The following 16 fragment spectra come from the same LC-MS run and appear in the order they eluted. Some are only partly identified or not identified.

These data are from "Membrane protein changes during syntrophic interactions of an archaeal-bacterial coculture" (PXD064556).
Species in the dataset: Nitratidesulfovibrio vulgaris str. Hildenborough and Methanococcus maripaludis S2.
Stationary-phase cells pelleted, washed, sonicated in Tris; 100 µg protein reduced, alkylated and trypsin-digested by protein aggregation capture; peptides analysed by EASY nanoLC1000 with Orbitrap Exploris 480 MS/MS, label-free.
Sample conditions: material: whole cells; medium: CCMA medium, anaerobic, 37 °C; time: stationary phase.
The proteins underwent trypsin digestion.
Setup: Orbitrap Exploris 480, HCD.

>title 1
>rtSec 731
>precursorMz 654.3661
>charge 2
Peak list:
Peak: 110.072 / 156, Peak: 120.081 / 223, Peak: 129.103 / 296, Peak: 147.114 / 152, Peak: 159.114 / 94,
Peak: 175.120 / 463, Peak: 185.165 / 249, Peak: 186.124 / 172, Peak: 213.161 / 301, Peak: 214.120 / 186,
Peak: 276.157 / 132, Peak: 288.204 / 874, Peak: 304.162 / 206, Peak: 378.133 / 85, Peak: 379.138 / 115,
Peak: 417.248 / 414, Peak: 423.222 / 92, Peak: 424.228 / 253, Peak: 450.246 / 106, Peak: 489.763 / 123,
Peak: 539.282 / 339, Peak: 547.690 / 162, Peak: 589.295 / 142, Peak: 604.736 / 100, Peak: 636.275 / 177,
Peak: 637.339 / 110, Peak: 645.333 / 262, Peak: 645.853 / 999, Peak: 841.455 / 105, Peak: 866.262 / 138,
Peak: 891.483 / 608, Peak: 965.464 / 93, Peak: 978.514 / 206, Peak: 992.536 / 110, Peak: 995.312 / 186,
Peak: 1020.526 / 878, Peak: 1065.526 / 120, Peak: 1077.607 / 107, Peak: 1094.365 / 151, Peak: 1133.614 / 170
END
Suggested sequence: NVVHLRGDEIR 0.99
Mods: none
Calculated mass: 1306.7106 Da
Precursor mass error: +5.4 ppm
Fragment annotation: {"175.120": "y1+", "288.204": "y2+", "417.248": "y3+", "589.295": "y5+", "214.120": "b2+", "450.246": "b4+", "891.483": "b8+", "1020.526": "b9+", "1133.614": "b10+", "841.455": "y7-NH3+", "978.514": "y8-NH3+", "489.763": "y8-NH3++", "186.124": "a2+", "992.536": "a9+", "645.853": "p-NH3++", "110.072": "imm H"}

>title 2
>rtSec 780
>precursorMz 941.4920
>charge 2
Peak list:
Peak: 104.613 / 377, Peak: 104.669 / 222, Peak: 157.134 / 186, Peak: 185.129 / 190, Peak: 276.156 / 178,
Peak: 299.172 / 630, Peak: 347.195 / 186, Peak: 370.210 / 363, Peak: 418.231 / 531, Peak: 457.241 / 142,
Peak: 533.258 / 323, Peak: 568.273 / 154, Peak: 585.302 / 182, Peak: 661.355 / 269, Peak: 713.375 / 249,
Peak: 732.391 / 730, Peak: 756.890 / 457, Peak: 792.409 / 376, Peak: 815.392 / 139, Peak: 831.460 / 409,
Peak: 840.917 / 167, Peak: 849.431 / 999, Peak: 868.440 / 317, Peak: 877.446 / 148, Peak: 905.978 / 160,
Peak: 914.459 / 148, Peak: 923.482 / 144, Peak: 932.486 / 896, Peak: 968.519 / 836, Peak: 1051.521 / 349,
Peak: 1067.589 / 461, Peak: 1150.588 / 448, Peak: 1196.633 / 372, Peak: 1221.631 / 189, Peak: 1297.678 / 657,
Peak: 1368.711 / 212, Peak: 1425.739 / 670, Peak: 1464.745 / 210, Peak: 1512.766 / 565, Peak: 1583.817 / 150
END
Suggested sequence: ALNASGATEVHVAKDAAEK 0.99
Mods: none
Calculated mass: 1880.9592 Da
Precursor mass error: +5.4 ppm
Fragment annotation: {"276.156": "y2+", "347.195": "y3+", "418.231": "y4+", "533.258": "y5+", "661.355": "y6+", "732.391": "y7+", "831.460": "y8+", "968.519": "y9+", "1067.589": "y10+", "1196.633": "y11+", "1297.678": "y12+", "1368.711": "y13+", "1425.739": "y14+", "713.375": "y14++", "1512.766": "y15+", "756.890": "y15++", "1583.817": "y16+", "792.409": "y16++", "849.431": "y17++", "905.978": "y18++", "185.129": "b2+", "299.172": "b3+", "370.210": "b4+", "457.241": "b5+", "585.302": "b7+", "815.392": "b9+", "914.459": "b10+", "1051.521": "b11+", "1150.588": "b12+", "1221.631": "b13+", "1464.745": "b15+", "868.440": "b18++", "840.917": "y17-NH3++", "568.273": "b7-NH3+", "157.134": "a2+", "932.486": "p-H2O++"}

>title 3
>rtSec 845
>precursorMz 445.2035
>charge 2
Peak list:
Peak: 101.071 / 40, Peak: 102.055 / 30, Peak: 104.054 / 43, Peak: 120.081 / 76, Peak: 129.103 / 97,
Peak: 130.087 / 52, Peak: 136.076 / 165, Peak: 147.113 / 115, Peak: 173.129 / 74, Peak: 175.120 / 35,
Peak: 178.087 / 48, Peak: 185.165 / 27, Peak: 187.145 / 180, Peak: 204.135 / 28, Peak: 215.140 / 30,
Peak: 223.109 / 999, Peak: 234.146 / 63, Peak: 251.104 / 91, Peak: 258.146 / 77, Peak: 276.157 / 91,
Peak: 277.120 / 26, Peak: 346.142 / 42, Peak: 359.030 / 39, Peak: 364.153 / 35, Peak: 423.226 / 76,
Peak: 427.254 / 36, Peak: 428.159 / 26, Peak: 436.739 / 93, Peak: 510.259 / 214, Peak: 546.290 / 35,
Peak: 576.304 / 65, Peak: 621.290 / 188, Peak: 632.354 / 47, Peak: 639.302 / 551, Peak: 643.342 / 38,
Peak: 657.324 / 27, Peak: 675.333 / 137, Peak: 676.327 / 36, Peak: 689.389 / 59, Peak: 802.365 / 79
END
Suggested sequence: SYESFEK 0.99
Mods: none
Calculated mass: 888.3865 Da
Precursor mass error: +6.7 ppm
Fragment annotation: {"147.113": "y1+", "276.157": "y2+", "423.226": "y3+", "510.259": "y4+", "639.302": "y5+", "802.365": "y6+", "251.104": "b2+", "129.103": "y1-H2O+", "130.087": "y1-NH3+", "258.146": "y2-H2O+", "621.290": "y5-H2O+", "223.109": "a2+", "277.120": "int. FE", "346.142": "int. ESF-H2O", "364.153": "int. ESF", "102.055": "imm E", "120.081": "imm F", "136.076": "imm Y"}

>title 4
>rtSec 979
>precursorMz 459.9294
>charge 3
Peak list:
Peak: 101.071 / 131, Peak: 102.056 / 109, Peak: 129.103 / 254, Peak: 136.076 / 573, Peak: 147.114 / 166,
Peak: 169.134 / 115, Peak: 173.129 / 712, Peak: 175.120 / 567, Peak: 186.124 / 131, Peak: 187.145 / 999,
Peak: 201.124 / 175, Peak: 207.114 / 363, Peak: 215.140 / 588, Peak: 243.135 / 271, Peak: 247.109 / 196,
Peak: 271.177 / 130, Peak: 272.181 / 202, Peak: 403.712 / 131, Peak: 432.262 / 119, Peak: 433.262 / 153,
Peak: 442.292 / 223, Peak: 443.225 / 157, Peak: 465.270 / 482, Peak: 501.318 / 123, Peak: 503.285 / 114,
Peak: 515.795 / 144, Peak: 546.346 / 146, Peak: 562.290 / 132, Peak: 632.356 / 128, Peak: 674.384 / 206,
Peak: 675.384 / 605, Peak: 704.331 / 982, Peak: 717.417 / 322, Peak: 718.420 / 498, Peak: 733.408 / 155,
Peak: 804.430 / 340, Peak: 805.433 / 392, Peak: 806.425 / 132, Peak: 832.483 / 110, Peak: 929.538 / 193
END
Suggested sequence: AYLTPVEEKTVK 0.90
Mods: none
Calculated mass: 1376.7551 Da
Precursor mass error: +8.1 ppm
Fragment annotation: {"147.114": "y1+", "733.408": "y6+", "832.483": "y7+", "929.538": "y8+", "465.270": "y8++", "515.795": "y9++", "129.103": "y1-H2O+", "207.114": "a2+", "102.056": "imm E", "136.076": "imm Y"}

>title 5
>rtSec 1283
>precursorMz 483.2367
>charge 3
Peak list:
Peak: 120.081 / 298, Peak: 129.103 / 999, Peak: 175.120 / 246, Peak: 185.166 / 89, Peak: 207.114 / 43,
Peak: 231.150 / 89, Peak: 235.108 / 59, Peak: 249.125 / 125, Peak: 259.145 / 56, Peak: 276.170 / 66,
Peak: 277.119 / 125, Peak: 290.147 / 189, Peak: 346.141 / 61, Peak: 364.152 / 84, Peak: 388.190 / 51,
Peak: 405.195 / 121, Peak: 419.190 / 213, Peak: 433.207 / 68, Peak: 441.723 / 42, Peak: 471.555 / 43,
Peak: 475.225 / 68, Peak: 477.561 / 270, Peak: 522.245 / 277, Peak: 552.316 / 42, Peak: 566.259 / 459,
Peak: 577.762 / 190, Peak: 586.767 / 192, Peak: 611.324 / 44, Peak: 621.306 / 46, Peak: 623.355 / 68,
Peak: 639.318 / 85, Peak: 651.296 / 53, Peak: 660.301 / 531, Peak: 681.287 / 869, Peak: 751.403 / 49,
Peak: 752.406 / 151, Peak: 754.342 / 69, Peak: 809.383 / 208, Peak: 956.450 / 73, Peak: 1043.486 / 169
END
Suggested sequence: KFESFKDFEDR 0.99
Mods: none
Calculated mass: 1446.6779 Da
Precursor mass error: +7.1 ppm
Fragment annotation: {"175.120": "y1+", "290.147": "y2+", "419.190": "y3+", "566.259": "y4+", "681.287": "y5+", "809.383": "y6+", "405.195": "y6++", "956.450": "y7+", "1043.486": "y8+", "522.245": "y8++", "586.767": "y9++", "660.301": "y10++", "276.170": "b2+", "639.318": "b5+", "441.723": "b7++", "577.762": "y9-H2O++", "651.296": "y10-H2O++", "259.145": "b2-NH3+", "388.190": "b3-NH3+", "475.225": "b4-NH3+", "621.306": "b5-H2O+", "433.207": "b7-NH3++", "611.324": "a5+", "477.561": "p-NH3+++", "207.114": "int. SF-CO", "235.108": "int. SF", "249.125": "int. FE-CO", "277.119": "int. FE", "346.141": "int. FES-H2O", "364.152": "int. FES", "120.081": "imm F"}

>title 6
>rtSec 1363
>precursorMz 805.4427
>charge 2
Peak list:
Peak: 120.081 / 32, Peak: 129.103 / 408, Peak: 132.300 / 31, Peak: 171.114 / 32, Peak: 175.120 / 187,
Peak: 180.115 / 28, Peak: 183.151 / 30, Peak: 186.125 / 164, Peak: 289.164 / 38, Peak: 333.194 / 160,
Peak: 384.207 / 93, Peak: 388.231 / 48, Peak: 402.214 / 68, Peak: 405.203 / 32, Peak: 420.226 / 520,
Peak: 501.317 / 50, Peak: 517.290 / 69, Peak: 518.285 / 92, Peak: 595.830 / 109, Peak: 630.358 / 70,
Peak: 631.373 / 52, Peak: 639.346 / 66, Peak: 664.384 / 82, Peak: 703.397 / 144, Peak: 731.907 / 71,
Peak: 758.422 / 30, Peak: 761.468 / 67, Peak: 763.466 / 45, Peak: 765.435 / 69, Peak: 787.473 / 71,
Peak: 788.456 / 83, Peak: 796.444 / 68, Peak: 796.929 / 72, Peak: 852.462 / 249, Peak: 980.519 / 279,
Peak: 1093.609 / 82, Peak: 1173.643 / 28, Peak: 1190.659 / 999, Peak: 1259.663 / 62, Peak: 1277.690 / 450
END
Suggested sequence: FGKSPIQSTYLVNR 0.99
Mods: none
Calculated mass: 1608.8624 Da
Precursor mass error: +5.2 ppm
Fragment annotation: {"175.120": "y1+", "289.164": "y2+", "388.231": "y3+", "501.317": "y4+", "664.384": "y5+", "765.435": "y6+", "852.462": "y7+", "980.519": "y8+", "1093.609": "y9+", "1190.659": "y10+", "595.830": "y10++", "1277.690": "y11+", "639.346": "y11++", "703.397": "y12++", "731.907": "y13++", "333.194": "b3+", "420.226": "b4+", "630.358": "b6+", "758.422": "b7+", "402.214": "b4-H2O+", "796.444": "p-H2O++", "796.929": "p-NH3++", "186.125": "int. GK", "120.081": "imm F"}

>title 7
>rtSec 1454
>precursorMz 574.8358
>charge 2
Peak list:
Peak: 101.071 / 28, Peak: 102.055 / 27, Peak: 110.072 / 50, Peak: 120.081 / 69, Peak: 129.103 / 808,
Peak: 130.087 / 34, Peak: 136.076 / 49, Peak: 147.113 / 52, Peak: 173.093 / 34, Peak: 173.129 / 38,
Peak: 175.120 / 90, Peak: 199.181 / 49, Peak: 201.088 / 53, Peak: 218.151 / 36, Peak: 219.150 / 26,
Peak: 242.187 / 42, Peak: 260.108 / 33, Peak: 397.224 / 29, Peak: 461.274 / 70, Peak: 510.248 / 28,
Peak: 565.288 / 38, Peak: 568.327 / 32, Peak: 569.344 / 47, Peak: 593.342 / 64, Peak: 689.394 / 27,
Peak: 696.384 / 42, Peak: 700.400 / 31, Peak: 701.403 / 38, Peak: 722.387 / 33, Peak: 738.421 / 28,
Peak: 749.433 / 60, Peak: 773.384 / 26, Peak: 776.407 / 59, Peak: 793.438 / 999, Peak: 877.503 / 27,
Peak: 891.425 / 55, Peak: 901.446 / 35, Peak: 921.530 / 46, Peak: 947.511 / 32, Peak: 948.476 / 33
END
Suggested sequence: GGLKPQFFVR 0.99
Mods: none
Calculated mass: 1147.6502 Da
Precursor mass error: +5.9 ppm
Fragment annotation: {"175.120": "y1+", "568.327": "y4+", "696.384": "y5+", "793.438": "y6+", "397.224": "y6++", "921.530": "y7+", "461.274": "y7++", "776.407": "y6-NH3+", "242.187": "int. LK", "101.071": "imm Q", "120.081": "imm F"}

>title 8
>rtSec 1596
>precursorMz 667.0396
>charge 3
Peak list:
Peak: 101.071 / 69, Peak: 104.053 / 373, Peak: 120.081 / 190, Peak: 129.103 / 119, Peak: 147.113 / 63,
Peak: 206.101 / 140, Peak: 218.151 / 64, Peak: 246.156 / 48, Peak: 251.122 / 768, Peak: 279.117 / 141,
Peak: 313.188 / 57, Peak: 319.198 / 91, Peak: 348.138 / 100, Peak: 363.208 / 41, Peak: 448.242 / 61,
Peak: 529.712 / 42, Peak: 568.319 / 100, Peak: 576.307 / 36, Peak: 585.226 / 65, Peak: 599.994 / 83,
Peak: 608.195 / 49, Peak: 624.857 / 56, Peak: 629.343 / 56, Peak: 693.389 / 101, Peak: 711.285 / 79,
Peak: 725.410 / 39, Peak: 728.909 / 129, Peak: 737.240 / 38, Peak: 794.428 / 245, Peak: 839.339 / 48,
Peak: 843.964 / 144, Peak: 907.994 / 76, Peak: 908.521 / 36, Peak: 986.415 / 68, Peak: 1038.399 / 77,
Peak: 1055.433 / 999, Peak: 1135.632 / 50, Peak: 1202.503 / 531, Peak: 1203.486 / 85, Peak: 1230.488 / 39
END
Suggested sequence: LAQVMAHLPELAPAERPR 0.90
Mods: none
Calculated mass: 1998.0833 Da
Precursor mass error: +6.8 ppm
Fragment annotation: {"725.410": "y6+", "363.208": "y6++", "1135.632": "y10+", "568.319": "y10++", "624.857": "y11++", "693.389": "y12++", "728.909": "y13++", "794.428": "y14++", "843.964": "y15++", "907.994": "y16++", "313.188": "b3+", "629.343": "b12-NH3++", "101.071": "imm Q", "104.053": "imm M"}

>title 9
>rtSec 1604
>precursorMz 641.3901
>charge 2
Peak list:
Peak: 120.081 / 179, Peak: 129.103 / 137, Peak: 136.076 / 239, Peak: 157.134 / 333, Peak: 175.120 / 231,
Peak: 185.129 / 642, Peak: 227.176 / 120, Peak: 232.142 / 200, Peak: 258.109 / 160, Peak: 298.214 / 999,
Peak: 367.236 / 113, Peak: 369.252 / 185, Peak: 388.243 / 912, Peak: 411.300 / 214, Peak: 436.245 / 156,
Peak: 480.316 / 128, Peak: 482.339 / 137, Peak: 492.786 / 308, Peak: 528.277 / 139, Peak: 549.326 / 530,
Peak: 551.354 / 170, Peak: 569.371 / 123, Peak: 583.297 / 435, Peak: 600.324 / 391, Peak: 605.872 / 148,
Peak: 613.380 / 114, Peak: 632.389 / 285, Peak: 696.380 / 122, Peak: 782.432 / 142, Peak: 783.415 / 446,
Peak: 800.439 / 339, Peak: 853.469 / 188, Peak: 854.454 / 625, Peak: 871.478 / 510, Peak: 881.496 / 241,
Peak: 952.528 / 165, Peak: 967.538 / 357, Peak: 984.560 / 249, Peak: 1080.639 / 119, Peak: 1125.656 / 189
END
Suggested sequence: ALLLASLPDRGR 0.99
Mods: none
Calculated mass: 1280.7565 Da
Precursor mass error: +7.2 ppm
Fragment annotation: {"175.120": "y1+", "232.142": "y2+", "388.243": "y3+", "600.324": "y5+", "800.439": "y7+", "871.478": "y8+", "436.245": "y8++", "984.560": "y9+", "492.786": "y9++", "549.326": "y10++", "605.872": "y11++", "185.129": "b2+", "298.214": "b3+", "411.300": "b4+", "482.339": "b5+", "569.371": "b6+", "583.297": "y5-NH3+", "696.380": "y6-NH3+", "782.432": "y7-H2O+", "783.415": "y7-NH3+", "853.469": "y8-H2O+", "854.454": "y8-NH3+", "967.538": "y9-NH3+", "551.354": "b6-H2O+", "157.134": "a2+", "632.389": "p-H2O++", "227.176": "int. LL"}

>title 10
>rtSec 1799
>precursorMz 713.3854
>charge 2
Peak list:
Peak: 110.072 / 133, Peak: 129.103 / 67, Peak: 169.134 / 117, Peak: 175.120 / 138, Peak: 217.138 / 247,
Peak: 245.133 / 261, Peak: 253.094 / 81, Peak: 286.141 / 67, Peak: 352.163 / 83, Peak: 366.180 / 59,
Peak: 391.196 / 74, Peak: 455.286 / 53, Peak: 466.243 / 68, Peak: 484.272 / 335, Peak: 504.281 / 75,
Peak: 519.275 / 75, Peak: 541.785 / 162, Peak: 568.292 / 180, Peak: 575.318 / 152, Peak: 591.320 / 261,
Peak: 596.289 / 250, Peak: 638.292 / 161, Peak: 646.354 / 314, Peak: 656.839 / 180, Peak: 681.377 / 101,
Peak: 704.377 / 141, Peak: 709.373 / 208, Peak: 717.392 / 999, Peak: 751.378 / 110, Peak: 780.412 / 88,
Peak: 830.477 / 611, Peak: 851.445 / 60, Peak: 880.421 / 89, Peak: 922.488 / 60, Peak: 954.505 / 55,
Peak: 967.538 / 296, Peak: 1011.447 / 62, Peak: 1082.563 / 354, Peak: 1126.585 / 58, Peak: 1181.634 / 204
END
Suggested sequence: LMVDHLAAALSER 0.99
Mods: none
Calculated mass: 1424.7446 Da
Precursor mass error: +8.2 ppm
Fragment annotation: {"175.120": "y1+", "391.196": "y3+", "504.281": "y4+", "575.318": "y5+", "646.354": "y6+", "717.392": "y7+", "830.477": "y8+", "967.538": "y9+", "484.272": "y9++", "1082.563": "y10+", "541.785": "y10++", "1181.634": "y11+", "591.320": "y11++", "656.839": "y12++", "245.133": "b2+", "596.289": "b5+", "709.373": "b6+", "780.412": "b7+", "851.445": "b8+", "922.488": "b9+", "217.138": "a2+", "568.292": "a5+", "681.377": "a6+", "704.377": "p-H2O++", "253.094": "int. DH", "352.163": "int. VDH", "366.180": "int. DHL", "110.072": "imm H"}

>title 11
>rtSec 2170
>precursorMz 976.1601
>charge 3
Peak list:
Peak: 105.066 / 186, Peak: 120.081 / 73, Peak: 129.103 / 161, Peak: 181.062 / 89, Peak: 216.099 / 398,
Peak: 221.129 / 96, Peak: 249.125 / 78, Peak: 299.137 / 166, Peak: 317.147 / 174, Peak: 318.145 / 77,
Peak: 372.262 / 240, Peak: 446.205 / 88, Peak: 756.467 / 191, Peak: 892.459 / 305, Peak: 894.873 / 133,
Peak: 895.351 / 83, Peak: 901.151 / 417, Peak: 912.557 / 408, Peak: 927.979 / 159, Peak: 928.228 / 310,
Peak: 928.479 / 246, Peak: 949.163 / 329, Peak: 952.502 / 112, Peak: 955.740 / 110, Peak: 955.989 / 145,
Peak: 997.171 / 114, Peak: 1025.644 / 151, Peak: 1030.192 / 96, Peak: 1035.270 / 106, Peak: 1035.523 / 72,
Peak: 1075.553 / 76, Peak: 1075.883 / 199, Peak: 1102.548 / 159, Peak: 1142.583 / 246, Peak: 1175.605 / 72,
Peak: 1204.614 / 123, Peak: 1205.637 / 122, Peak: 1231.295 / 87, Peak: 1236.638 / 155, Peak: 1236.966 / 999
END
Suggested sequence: EGKDGFGFNAATGEYEDLIGVGVIDPKK 0.60; or anything else 0.40
Fragment annotation: {"372.262": "y3+", "756.467": "y7+", "912.557": "y9+", "1025.644": "y10+", "952.502": "y18++", "894.873": "b17++", "129.103": "y1-H2O+", "120.081": "imm F"}

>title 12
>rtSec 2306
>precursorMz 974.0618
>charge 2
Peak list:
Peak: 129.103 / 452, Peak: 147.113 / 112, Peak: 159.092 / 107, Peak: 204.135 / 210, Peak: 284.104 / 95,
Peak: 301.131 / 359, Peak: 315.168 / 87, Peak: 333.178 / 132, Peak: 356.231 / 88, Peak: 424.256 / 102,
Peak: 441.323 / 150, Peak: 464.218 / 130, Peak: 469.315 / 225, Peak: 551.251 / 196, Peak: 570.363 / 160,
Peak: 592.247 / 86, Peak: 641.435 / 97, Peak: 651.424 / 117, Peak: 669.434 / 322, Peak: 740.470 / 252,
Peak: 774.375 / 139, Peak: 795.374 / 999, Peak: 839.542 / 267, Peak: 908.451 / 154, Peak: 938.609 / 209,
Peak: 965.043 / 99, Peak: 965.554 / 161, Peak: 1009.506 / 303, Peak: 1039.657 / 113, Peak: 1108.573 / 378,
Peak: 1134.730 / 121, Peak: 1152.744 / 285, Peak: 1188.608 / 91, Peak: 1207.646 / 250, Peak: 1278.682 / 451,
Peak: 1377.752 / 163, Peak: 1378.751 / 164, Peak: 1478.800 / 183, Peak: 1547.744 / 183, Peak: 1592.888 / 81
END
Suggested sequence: KVGALTVAVVTLPFSMEGK 0.99
Mods: none
Calculated mass: 1946.0911 Da
Precursor mass error: +9.2 ppm
Fragment annotation: {"147.113": "y1+", "204.135": "y2+", "333.178": "y3+", "464.218": "y4+", "551.251": "y5+", "795.374": "y7+", "908.451": "y8+", "1009.506": "y9+", "1108.573": "y10+", "1207.646": "y11+", "1278.682": "y12+", "1377.752": "y13+", "1478.800": "y14+", "356.231": "b4+", "469.315": "b5+", "570.363": "b6+", "669.434": "b7+", "740.470": "b8+", "839.542": "b9+", "938.609": "b10+", "1039.657": "b11+", "1152.744": "b12+", "129.103": "y1-H2O+", "315.168": "y3-H2O+", "651.424": "b7-H2O+", "1134.730": "b12-H2O+", "441.323": "a5+", "641.435": "a7+", "965.043": "p-H2O++", "592.247": "int. PFSME", "1378.751": "y13+ iso1"}

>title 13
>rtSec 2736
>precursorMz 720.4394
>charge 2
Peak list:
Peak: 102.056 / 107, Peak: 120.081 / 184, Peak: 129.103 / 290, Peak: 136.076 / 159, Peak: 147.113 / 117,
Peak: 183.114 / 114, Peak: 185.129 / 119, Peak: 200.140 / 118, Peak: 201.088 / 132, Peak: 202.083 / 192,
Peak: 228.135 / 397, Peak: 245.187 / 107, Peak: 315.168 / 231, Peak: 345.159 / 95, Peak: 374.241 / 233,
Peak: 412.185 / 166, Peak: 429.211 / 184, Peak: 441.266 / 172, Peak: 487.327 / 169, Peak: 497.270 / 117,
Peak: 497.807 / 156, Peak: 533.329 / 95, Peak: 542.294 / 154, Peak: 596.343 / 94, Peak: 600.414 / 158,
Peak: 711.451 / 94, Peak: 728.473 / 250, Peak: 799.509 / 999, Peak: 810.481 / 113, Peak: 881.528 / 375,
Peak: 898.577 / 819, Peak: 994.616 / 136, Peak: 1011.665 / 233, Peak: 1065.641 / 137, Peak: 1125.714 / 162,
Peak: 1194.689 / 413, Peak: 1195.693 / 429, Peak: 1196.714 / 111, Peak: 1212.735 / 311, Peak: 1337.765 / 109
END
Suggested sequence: LNSNLVAQLLNLK 0.99
Mods: none
Calculated mass: 1438.8508 Da
Precursor mass error: +9.4 ppm
Fragment annotation: {"147.113": "y1+", "374.241": "y3+", "487.327": "y4+", "600.414": "y5+", "728.473": "y6+", "799.509": "y7+", "898.577": "y8+", "1011.665": "y9+", "1125.714": "y10+", "1212.735": "y11+", "228.135": "b2+", "315.168": "b3+", "429.211": "b4+", "542.294": "b5+", "129.103": "y1-H2O+", "711.451": "y6-NH3+", "1195.693": "y11-NH3+", "412.185": "b4-NH3+", "200.140": "a2+", "202.083": "int. NS"}
Looks chimeric with: VIRQEIAALAEIL, charge 2, m/z 719.94; its peaks: y2+ 245.187, b8+ 881.528, b9+ 994.616, b10+ 1065.641, b11+ 1194.689

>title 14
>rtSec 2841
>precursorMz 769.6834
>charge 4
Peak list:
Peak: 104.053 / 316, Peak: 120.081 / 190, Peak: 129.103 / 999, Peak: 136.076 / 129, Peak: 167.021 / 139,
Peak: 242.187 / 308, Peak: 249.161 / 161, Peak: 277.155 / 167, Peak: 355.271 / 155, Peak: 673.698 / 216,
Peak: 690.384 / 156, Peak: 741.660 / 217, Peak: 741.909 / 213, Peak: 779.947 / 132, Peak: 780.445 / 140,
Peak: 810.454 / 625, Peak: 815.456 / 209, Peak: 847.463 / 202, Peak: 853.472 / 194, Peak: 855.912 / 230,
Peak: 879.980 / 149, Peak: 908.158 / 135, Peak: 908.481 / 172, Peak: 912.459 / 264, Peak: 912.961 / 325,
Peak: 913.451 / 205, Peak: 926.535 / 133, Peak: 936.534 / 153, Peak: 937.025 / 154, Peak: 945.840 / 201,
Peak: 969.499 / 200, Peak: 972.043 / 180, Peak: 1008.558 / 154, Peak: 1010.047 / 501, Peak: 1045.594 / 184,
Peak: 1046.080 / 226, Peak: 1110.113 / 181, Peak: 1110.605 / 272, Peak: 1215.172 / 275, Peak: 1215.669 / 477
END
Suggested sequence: LKLYEPIEFALEHLTDKLTFTRLER 0.90
Mods: none
Calculated mass: 3074.6805 Da
Precursor mass error: +7.8 ppm
Fragment annotation: {"690.384": "y11++", "815.456": "y13++", "879.980": "y14++", "936.534": "y15++", "972.043": "y16++", "1045.594": "y17++", "1110.113": "y18++", "1215.172": "y20++", "810.454": "y20+++", "853.472": "y21+++", "242.187": "b2+", "355.271": "b3+", "120.081": "imm F", "136.076": "imm Y", "1110.605": "y18++ iso1", "1215.669": "y20++ iso1"}

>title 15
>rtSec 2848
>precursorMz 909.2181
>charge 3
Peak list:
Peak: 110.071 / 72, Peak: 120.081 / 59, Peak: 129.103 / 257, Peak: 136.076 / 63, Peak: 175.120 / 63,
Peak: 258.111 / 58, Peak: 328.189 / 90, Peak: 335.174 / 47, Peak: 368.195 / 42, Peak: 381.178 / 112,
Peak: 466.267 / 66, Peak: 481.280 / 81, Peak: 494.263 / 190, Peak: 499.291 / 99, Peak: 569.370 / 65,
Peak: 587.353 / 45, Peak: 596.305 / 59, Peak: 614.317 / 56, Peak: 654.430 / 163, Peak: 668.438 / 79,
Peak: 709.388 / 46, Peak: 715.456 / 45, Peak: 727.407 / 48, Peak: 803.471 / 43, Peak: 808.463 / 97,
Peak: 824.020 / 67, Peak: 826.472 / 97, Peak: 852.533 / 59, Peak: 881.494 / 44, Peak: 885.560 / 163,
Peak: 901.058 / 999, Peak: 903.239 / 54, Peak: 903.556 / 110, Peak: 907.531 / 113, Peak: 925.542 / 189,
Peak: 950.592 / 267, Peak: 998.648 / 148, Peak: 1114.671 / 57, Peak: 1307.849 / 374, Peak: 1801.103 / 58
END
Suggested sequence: EQKIDLVVPGPELPLVLGLKEALVR 0.99
Mods: none
Calculated mass: 2724.6153 Da
Precursor mass error: +6.3 ppm
Fragment annotation: {"175.120": "y1+", "587.353": "y5+", "715.456": "y6+", "885.560": "y8+", "998.648": "y9+", "1307.849": "y12+", "654.430": "y12++", "824.020": "y15++", "852.533": "y16++", "1801.103": "y17+", "901.058": "y17++", "950.592": "y18++", "258.111": "b2+", "499.291": "b4+", "614.317": "b5+", "727.407": "b6+", "826.472": "b7+", "925.542": "b8+", "368.195": "b3-H2O+", "481.280": "b4-H2O+", "596.305": "b5-H2O+", "709.388": "b6-H2O+", "808.463": "b7-H2O+", "907.531": "b8-H2O+", "328.189": "int. DLV", "381.178": "int. PGPE", "494.263": "int. PGPEL"}

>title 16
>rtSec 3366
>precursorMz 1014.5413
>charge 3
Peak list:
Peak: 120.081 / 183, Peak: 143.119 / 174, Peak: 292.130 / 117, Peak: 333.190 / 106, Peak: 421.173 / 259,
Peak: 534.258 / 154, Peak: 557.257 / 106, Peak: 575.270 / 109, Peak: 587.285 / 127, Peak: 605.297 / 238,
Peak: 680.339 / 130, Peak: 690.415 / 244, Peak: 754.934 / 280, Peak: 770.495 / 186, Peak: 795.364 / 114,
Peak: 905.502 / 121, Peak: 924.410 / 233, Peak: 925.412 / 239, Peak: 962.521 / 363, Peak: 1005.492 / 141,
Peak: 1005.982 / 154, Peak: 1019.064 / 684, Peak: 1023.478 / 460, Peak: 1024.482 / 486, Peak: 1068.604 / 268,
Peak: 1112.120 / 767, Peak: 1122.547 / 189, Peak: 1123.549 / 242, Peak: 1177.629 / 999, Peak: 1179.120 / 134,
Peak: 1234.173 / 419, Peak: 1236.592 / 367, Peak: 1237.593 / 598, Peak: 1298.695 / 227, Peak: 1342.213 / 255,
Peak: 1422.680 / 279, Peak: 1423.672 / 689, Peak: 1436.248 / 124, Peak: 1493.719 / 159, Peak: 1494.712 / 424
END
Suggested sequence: GISTSEIMSVLNSVDEPGRLADLIAANLR 0.90
Mods: none
Calculated mass: 3040.5863 Da
Precursor mass error: +5.2 ppm
Fragment annotation: {"770.495": "y7+", "690.415": "y13++", "754.934": "y14++", "905.502": "y17++", "962.521": "y18++", "1019.064": "y19++", "1068.604": "y20++", "1112.120": "y21++", "1177.629": "y22++", "1234.173": "y23++", "1298.695": "y24++", "1342.213": "y25++", "1436.248": "y27++", "575.270": "b6+", "1005.492": "b10+", "557.257": "b6-H2O+", "143.119": "a2+"}